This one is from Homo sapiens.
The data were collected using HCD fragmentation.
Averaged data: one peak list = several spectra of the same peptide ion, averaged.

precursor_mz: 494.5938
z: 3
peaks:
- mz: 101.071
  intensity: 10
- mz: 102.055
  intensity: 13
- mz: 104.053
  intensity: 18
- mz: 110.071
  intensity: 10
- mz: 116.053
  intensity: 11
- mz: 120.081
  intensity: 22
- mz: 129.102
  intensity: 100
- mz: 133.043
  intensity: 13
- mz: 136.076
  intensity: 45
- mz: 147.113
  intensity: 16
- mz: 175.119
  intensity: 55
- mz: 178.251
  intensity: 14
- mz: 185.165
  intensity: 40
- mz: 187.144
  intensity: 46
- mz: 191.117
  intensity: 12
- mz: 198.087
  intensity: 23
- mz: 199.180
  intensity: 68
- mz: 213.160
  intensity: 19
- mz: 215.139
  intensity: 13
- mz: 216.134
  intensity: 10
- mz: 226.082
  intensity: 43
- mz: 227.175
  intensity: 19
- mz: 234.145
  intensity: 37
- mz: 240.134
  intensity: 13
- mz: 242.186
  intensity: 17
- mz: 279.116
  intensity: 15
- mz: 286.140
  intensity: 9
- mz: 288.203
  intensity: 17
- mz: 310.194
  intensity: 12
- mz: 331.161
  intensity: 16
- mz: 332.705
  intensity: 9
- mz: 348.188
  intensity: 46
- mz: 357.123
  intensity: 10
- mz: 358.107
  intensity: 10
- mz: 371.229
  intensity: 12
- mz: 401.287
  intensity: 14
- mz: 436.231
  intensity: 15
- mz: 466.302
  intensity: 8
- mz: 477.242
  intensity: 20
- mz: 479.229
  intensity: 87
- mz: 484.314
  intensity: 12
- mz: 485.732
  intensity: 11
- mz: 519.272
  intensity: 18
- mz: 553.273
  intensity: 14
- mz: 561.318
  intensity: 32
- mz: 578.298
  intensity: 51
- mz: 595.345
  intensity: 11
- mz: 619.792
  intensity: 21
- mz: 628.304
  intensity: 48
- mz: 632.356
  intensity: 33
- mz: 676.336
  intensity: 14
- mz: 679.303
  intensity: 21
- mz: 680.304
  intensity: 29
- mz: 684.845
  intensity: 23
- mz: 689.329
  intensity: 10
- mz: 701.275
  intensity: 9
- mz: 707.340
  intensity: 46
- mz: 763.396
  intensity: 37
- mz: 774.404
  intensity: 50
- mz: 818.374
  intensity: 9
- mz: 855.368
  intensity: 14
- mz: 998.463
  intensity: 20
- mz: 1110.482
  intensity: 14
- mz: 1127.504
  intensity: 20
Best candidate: LLKEYQEVMNSK
Reliability: very high, 99%
Runners-up: n/a
Modifications: none
Peaks accounted for: [(101.071, "imm. Q"), (102.055, "imm. E"), (104.053, "imm. M"), (129.102, "y1-H2O"), (136.076, "imm. Y"), (147.113, "y1"), (199.180, "a2"), (216.134, "y2-H2O"), (227.175, "b2"), (234.145, "y2"), (242.186, "internal-LK"), (331.161, "y3-NH3"), (348.188, "y3"), (371.229, "internal-LKE"), (466.302, "b4-H2O"), (479.229, "y4"), (484.314, "b4"), (578.298, "y5"), (619.792, "y10-NH3++"), (628.304, "y10++"), (676.336, "y11-NH3++"), (684.845, "y11++"), (689.329, "y6-H2O"), (707.340, "y6"), (818.374, "y7-NH3"), (998.463, "y8"), (1110.482, "y9-NH3"), (1127.504, "y9")]